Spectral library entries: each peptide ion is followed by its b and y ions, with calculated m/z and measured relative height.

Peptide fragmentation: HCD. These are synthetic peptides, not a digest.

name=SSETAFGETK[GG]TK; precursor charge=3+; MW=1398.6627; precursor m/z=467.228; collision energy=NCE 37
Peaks
(147.113,38%) y1+
(175.071,28%) b2+
(248.160,45%) y2+
(405.162,10%) b4+
(476.199,13%) b5+
(490.298,53%) y3+
(591.346,85%) y4+
(720.389,40%) y5+
(777.410,100%) y6+
(924.479,34%) y7+

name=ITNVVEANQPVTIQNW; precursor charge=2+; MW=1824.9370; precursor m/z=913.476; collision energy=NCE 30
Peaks
(205.097,69%) y1+
(215.139,33%) b2+
(319.140,100%) y2+
(329.182,70%) b3+
(428.250,87%) b4+
(447.199,58%) y3+
(527.319,46%) b5+
(560.283,9%) y4+
(656.361,33%) b6+
(661.330,15%) y5+
(727.398,30%) b7+
(841.441,34%) b8+
(857.452,62%) y7+
(969.500,67%) b9+
(985.510,5%) y8+
(1165.621,5%) b11+

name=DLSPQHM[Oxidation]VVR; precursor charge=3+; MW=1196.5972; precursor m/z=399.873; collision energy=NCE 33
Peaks
(175.119,71%) y1+
(229.118,73%) b2+
(274.187,29%) y2+
(316.150,8%) b3+
(329.179,37%) y5++
(373.256,47%) y3+
(393.208,10%) y6++
(441.734,100%) y7++
(485.250,68%) y8++
(520.291,39%) y4+
(657.350,82%) y5+
(785.409,27%) y6+
(882.461,3%) y7+

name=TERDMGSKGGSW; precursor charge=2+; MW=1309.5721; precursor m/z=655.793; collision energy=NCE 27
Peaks
(205.097,36%) y1+
(231.098,7%) b2+
(292.129,29%) y2+
(387.199,14%) b3+
(406.172,19%) y4+
(453.211,9%) b8++
(481.722,10%) b9++
(502.226,30%) b4+
(510.232,40%) b10++
(534.267,19%) y5+
(540.748,42%) y10++
(553.748,81%) b11++
(633.266,32%) b5+
(678.321,11%) y7+
(690.288,21%) b6+
(777.320,50%) b7+
(809.361,24%) y8+
(905.415,100%) b8+
(924.388,8%) y9+
(962.436,16%) b9+
(1019.457,27%) b10+

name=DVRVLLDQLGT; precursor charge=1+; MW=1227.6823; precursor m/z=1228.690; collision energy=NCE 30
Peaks
(215.103,2%) b2+
(371.204,6%) b3+
(470.272,4%) b4+
(583.356,4%) b5+
(696.440,20%) b6+
(811.467,100%) b7+
(939.526,4%) b8+
(1014.594,3%) y9+
(1052.610,3%) b9+
(1109.631,5%) b10+
(1113.663,77%) y10+